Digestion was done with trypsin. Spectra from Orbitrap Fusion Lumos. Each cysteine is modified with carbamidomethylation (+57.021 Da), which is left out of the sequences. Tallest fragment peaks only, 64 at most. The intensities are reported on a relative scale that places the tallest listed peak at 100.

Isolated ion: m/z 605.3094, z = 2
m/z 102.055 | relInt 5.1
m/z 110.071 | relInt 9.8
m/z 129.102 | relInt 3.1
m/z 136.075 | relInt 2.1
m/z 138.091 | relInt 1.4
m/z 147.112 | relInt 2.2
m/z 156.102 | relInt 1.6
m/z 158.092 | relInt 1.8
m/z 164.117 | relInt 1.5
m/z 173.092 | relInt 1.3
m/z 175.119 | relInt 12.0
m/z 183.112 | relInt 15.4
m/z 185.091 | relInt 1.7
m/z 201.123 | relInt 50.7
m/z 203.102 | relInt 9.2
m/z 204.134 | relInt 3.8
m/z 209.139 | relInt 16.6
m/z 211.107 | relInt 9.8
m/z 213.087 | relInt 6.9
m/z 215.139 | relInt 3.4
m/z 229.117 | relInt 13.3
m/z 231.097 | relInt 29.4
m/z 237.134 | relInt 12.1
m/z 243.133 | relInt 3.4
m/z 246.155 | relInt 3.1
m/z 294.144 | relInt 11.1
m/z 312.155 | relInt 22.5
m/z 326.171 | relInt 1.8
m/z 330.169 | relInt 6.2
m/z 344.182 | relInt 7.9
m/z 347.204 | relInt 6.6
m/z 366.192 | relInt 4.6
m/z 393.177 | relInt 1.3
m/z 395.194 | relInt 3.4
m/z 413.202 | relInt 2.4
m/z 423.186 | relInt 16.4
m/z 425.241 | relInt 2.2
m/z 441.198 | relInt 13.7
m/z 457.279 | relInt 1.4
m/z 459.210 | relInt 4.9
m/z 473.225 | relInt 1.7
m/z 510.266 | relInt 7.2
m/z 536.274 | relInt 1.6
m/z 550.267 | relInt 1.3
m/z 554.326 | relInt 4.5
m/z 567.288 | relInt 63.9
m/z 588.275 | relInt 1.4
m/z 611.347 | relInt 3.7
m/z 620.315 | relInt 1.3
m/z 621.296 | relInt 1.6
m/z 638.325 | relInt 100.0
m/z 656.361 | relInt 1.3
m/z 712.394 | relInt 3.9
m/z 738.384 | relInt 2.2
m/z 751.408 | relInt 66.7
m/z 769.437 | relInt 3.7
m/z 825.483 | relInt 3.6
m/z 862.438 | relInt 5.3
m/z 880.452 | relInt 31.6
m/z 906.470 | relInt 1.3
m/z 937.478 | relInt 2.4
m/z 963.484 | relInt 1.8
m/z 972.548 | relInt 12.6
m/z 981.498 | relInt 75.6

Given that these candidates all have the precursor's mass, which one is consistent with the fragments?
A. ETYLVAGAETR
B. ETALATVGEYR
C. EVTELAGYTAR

Result: C, EVTELAGYTAR. Per candidate, the matched b and y ions number 2 for A, 3 for B and 12 for C.

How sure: 0.99
Interpreted peaks:
175.119 y1
246.155 y2
347.204 y3
510.266 y4
567.288 y5
638.325 y6
751.408 y7
880.452 y8
981.498 y9
229.117 b2
330.169 b3
459.210 b4
158.092 y1-NH3
620.315 y6-H2O
621.296 y6-NH3
862.438 y8-H2O
963.484 y9-H2O
211.107 b2-H2O
312.155 b3-H2O
441.198 b4-H2O
102.055 a1
201.123 a2
173.092 int. TA
203.102 int. TE-CO
213.087 int. TE-H2O
215.139 int. EL-CO
231.097 int. TE
243.133 int. EL
326.171 int. TEL-H2O
344.182 int. TEL
393.177 int. AGYT
136.075 imm Y